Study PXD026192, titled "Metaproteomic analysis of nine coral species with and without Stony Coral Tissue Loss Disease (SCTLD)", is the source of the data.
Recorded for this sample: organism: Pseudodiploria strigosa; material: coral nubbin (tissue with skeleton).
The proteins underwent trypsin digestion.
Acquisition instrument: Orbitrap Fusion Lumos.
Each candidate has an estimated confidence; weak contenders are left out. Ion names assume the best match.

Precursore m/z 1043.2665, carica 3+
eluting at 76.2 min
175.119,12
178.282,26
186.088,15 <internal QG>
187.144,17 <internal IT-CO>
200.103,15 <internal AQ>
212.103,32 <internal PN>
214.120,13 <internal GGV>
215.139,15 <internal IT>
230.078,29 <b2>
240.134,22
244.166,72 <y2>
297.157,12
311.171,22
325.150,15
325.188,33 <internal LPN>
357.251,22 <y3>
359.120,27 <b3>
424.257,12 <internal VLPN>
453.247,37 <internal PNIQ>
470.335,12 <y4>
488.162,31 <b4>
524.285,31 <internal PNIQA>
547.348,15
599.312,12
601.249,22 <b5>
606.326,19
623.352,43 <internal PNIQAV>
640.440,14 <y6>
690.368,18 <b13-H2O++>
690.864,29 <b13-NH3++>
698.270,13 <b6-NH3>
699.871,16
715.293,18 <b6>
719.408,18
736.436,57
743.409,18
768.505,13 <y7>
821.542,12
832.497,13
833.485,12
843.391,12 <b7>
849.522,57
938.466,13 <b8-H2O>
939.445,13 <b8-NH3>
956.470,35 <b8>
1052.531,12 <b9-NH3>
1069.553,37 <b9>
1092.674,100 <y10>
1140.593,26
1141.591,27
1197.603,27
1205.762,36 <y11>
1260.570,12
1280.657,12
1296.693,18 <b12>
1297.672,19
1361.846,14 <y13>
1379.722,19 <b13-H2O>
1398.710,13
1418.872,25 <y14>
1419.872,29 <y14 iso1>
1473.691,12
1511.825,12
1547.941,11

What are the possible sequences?
NDEELNKLLGGITIAQGGVLPNIQAVLLPK (confidence 0.99)

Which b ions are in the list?
b2, b3, b4, b5, b6, b7, b8, b9 and b12.